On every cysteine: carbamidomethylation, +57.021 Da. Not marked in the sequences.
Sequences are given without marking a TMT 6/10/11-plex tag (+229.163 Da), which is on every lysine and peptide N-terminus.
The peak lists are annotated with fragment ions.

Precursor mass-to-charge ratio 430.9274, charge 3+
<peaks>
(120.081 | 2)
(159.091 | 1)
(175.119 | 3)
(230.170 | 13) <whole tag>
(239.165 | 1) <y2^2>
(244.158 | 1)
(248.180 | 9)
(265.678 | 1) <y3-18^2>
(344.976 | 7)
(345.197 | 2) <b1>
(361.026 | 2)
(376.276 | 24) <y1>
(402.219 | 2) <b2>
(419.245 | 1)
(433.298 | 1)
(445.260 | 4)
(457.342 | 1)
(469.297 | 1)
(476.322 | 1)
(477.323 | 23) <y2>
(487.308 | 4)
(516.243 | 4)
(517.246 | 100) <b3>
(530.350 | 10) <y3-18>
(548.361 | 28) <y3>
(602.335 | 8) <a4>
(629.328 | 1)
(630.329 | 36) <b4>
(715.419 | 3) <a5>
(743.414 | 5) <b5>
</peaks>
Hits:
1. DGDLIATK [confident]
Elemental formula: C51[13C]8H101N11[15N]2O18
Monoisotopic mass: 1289.7597 Da
Share of listed intensity explained: 85%
Bond coverage: 7 of 7
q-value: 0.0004
From protein: Calumenin (CALU, O43852)
Position in protein: 166-173
Species: Homo sapiens
Order taken from the database: none

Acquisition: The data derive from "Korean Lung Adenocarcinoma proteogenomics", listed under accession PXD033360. Material from Homo sapiens was analysed. Recorded for this sample: material: lung tissue; clinical group: never-smoker lung adenocarcinoma without EGFR or ALK alteration; extract: tryptic peptides, high-pH reversed-phase fraction, global proteome; fraction: 9. Proteolysis: trypsin. Data were collected with HCD fragmentation on Q Exactive.